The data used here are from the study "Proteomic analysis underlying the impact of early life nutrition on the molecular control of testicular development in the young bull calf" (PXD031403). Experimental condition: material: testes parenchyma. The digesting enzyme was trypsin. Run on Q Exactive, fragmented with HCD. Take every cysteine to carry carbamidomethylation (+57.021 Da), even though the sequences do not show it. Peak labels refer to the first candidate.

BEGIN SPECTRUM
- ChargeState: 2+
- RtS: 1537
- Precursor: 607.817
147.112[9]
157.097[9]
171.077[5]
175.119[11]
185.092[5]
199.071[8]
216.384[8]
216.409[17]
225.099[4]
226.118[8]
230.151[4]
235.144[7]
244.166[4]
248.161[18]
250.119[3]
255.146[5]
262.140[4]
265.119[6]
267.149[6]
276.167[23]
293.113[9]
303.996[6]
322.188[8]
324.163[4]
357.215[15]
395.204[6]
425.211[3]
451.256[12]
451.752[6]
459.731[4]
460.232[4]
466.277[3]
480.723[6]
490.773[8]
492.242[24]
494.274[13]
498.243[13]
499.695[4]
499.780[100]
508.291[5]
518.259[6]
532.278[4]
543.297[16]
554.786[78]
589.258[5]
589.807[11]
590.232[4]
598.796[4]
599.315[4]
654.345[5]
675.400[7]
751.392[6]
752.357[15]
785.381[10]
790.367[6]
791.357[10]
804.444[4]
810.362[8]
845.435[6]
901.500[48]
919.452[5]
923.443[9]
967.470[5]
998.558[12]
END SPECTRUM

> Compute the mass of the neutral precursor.
1213.619 Da, from (m/z − 1.00728) × 2.

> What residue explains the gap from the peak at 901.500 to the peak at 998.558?
A residue mass of 97.053, that of proline (P), matches the observed gap of 97.058.

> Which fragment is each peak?
147.112: y1, 248.161: y2, 675.400: y6, 804.444: y7, 901.500: y8, 451.256: y8^2, 998.558: y9, 499.780: y9^2, 543.297: y10^2, 967.470: b9, 230.151: y2-H2O, 490.773: y9-H2O^2, 199.071: b2-H2O, 599.315: precursor-NH3^2, 654.345: internal-PEGKLE

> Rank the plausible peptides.
(ac)-SSPPEGKLETK [confident, 99%]

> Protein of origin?
Death-associated protein 1 (DAP, Q5EAE6), residues 2 to 12.

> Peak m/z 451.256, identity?
m/z: 451.256 | Ion: y8^2 | Description: the last 8 residues (PEGKLETK), charge 2+

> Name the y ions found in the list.
y1, y2, y6, y7, y8, y9 and y10.

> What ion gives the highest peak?
Assignment for m/z 499.780: y9^2, i.e. the last 9 residues (PPEGKLETK), charge 2+.